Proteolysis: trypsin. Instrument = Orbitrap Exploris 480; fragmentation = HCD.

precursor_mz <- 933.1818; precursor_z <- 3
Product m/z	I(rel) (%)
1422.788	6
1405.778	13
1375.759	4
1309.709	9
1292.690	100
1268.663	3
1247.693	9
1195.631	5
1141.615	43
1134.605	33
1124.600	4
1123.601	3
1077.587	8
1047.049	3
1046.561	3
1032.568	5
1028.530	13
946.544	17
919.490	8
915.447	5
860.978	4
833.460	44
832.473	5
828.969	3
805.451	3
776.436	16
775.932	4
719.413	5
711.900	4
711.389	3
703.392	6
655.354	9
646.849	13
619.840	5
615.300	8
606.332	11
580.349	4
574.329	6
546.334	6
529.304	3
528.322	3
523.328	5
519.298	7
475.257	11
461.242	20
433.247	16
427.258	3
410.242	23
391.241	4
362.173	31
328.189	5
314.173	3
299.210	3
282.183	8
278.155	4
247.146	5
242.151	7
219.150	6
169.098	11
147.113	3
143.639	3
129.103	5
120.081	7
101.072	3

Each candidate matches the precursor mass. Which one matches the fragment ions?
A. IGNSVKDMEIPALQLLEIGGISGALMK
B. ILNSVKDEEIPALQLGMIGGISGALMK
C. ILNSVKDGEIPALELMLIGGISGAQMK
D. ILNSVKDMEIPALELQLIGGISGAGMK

B. Matched b and y ions per candidate: 9 for A, 24 for B, 3 for C and 2 for D.

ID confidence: 99%
Matched peaks: 101.072 [imm Q]; 129.103 [y1-H2O]; 147.113 [y1]; 169.098 [int(PA)]; 242.151 [int(LQ)]; 278.155 [y2]; 282.183 [int(IPA)]; 391.241 [y3]; 410.242 [b4-H2O]; 519.298 [y5]; 523.328 [int(PALQL)]; 580.349 [int(PALQLG)]; 606.332 [y6]; 619.840 [b11²⁺]; 646.849 [b12-NH3²⁺]; 655.354 [b12²⁺]; 703.392 [b13-NH3²⁺]; 711.900 [b13²⁺]; 719.413 [y7]; 775.932 [b14²⁺]; 776.436 [y8]; 828.969 [y17²⁺]; 832.473 [b15²⁺]; 833.460 [y9]; 860.978 [b16²⁺]; 946.544 [y10]; 1028.530 [b9]; 1077.587 [y11]; 1123.601 [b10-H2O]; 1124.600 [b10-NH3]; 1134.605 [y12]; 1141.615 [b10]; 1195.631 [b24-NH3²⁺]; 1247.693 [y13]; 1292.690 [b12-NH3]; 1309.709 [b12]; 1375.759 [y14]; 1405.778 [b13-NH3]; 1422.788 [b13]
Probable second peptide in the scan: FVDVLPYLNTSESLLR (2+), giving 247.146 [b2]; 362.173 [b3]; 461.242 [b4]; 574.329 [b5]; 805.451 [y7]; 919.490 [y8]; 1032.568 [y9]